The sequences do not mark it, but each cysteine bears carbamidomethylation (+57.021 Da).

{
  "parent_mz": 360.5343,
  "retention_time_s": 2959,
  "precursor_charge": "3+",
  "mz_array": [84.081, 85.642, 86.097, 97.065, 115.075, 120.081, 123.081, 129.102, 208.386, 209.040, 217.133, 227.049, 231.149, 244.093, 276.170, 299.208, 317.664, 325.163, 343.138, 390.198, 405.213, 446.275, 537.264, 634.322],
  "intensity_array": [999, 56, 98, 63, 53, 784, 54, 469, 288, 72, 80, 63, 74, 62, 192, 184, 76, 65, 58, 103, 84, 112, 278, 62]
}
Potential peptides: {"KLGFPFKEN": "99%"}
Modifications: none | Elemental formula: C52H78N12O13 | Error: -0.1 ppm
Fragment matches: K-NH3 immonium at 84.081 | L/I immonium at 86.097 | F immonium at 120.081 | y2-H2O at 244.093 | b3 at 299.208 | y5++ at 317.664 | y3 at 390.198 | int(FKE) at 405.213 | b4 at 446.275 | y4 at 537.264 | y5 at 634.322

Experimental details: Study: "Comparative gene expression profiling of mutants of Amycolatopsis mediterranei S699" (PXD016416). Sample species: Amycolatopsis mediterranei S699. Experimental condition: material: cells. Cleavage enzyme: trypsin. The instrument in this experiment was Q Exactive.